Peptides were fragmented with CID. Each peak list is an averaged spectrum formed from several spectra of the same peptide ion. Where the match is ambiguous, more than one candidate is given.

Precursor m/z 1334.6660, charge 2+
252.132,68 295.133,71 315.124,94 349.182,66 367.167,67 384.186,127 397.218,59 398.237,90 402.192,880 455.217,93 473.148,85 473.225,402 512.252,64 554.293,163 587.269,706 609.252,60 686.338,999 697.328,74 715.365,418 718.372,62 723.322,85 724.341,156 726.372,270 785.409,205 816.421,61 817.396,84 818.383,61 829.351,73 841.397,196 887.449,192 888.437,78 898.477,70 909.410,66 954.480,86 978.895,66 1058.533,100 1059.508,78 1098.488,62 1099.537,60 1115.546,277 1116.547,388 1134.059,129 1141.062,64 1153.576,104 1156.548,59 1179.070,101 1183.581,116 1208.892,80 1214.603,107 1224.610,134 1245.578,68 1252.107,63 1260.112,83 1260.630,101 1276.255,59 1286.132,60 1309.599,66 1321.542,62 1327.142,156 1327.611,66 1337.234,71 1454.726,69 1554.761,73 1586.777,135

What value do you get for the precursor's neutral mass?
Computed: 2667.317 Da. Method: (m/z − 1.00728) × 2.

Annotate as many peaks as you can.
402.192	y4
473.225	y5
587.269	y6
686.338	y7
785.409	y8
898.477	y9
1058.533	y10
1115.546	y11
1214.603	y12
1586.777	y16
398.237	b5
726.372	b8
841.397	b9
954.480	b10
1153.576	b12
1224.610	b13
1454.726	b15
384.186	y4-H2O
455.217	y5-H2O
1098.488	y11-NH3

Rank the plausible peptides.
AGVGIDNVDLQAATEVGC[Carbamidomethyl]LVVNAPTAN, 99%

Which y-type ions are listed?
y4, y5, y6, y7, y8, y9, y10, y11, y12 and y16.

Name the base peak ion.
At m/z 686.338: y7, corresponding to the last 7 residues (VNAPTAN), charge 1+.

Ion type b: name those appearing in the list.
b5, b8, b9, b10, b12, b13 and b15.

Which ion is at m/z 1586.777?
What appears at m/z 1586.777 is y16, namely the last 16 residues (AATEVGCLVVNAPTAN), charge 1+.